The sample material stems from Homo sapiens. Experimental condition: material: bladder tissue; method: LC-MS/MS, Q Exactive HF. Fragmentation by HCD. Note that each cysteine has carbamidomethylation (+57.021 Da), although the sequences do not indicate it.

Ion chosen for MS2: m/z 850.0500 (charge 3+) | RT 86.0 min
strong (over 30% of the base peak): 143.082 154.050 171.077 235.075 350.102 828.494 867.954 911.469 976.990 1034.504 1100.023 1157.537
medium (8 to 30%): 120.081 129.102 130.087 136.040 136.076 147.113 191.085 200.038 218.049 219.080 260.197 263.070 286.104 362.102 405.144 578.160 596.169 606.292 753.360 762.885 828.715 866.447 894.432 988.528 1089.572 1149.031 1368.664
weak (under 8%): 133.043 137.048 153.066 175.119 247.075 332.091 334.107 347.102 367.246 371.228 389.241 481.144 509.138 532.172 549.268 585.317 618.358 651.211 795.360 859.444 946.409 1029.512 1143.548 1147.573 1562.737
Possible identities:
#1 SM(ox)DMDMSPLRPQNYLFGCELK - very strong, 99%
Formula: C108H170N28O35S4
Explained intensity: 76%
Protein: Nucleophosmin (NPM1, P06748)
Residues: 4-24
Identified fragments:
147.113,y1
260.197,y2
389.241,y3
549.268,y4
606.292,y5
753.360,y6
866.447,y7
1029.512,y8
1143.548,y9
1368.664,y11
762.885,y12^2
867.954,y14^2
911.469,y15^2
976.990,y16^2
1034.504,y17^2
1100.023,y18^2
1157.537,y19^2
235.075,b2
350.102,b3
481.144,b4
596.169,b5
129.102,y1-H2O
130.087,y1-NH3
371.228,y3-H2O
859.444,y14-NH3^2
1149.031,y19-NH3^2
171.077,b2-CH4SO
286.104,b3-CH4SO
332.091,b3-H2O
532.172,b5-CH4SO
578.160,b5-H2O
828.715,precursor-CH4SO^3
191.085,internal MS-CO
219.080,internal MS
247.075,internal DM
263.070,internal M(ox)D
334.107,internal DMS
347.102,internal GCE
362.102,internal DMD
367.246,internal PLR
509.138,internal M(ox)DMD
120.081,imm F
133.043,imm C(cam)
136.076,imm Y
Further peaks fit a co-eluting peptide: EEGSAHLAVPGVYFTCPLTGATLR (3+), giving y1 175.119, y6 618.358, b8 795.360, y8 828.494, b9 894.432, y9 988.528, y10 1089.572, b12 1147.573